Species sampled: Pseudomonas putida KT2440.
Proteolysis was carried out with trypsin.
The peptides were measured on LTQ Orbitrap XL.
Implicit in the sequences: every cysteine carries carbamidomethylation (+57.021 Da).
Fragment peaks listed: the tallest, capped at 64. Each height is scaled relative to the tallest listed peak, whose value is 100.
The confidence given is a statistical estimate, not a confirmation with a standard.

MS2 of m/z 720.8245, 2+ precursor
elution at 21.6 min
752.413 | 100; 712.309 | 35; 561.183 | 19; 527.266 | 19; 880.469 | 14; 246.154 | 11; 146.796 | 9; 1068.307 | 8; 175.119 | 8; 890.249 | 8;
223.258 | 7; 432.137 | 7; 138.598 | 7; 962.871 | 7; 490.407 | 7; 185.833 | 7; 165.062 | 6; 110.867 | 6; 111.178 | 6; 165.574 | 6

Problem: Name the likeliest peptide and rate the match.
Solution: SNDDEQPKGSHAR
Estimated confidence: 99%
Also possible: none close

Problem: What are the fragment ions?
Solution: y1 at 175.119; y2 at 246.154; b4 at 432.137; y5 at 527.266; b5 at 561.183; precursor-NH3++ at 712.309; y7 at 752.413; y8 at 880.469